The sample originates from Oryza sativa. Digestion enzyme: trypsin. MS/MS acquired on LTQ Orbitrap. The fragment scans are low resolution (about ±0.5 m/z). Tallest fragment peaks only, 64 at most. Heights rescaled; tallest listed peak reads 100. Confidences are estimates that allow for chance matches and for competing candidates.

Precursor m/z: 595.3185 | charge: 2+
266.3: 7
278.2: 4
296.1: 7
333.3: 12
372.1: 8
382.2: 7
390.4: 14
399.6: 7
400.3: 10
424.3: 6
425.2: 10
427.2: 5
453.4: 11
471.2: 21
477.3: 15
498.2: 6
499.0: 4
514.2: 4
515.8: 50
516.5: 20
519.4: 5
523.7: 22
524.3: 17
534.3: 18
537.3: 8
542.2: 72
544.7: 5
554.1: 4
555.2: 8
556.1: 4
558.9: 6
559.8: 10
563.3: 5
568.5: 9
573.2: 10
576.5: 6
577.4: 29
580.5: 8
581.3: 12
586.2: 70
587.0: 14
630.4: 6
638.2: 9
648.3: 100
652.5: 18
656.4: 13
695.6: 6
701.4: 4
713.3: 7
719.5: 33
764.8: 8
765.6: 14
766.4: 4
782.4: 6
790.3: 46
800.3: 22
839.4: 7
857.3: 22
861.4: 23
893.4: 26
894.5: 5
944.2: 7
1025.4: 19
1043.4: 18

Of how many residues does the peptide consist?
Its length is 15 residues.

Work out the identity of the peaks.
{"y3 +SVK": 333.3, "y4 +G": 390.4, "y5 +S": 477.3, "y6 +G": 534.3, "y7++ +G": 296.1, "y8 +G": 648.3, "y9 +A": 719.5, "y10 +A": 790.3, "y11 +A": 861.4, "b5": 400.3, "b6 +A": 471.2, "b7 +A": 542.2, "b9 +GG": 656.4, "b10 +G": 713.3, "b11 +S": 800.3, "b12 +G": 857.3, "b14 +SV": 1043.4, "y7-H2O": 573.2, "y8-H2O": 630.4, "y9-H2O": 701.4, "b5-H2O": 382.2, "b6-H2O": 453.4, "b7-H2O": 524.3, "b8-H2O": 581.3, "b9-H2O": 638.2, "b11-H2O": 782.4, "b12-H2O": 839.4, "b14-H2O": 1025.4, "a5 or y4-H2O": 372.1, "prec-H2O++": 586.2}

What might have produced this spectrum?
{"GSALAAAGGGSGSVK": "99%"}

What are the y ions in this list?
y3, y4, y5, y6, y7, y8, y9, y10 and y11.

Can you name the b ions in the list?
b5, b6, b7, b9, b10, b11, b12 and b14.

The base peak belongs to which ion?
The peak at m/z 648.3 is the ion y8, which here means the last 8 residues (GGGSGSVK), charge 1+.

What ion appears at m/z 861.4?
The peak at m/z 861.4 is y11: the last 11 residues (AAAGGGSGSVK), charge 1+.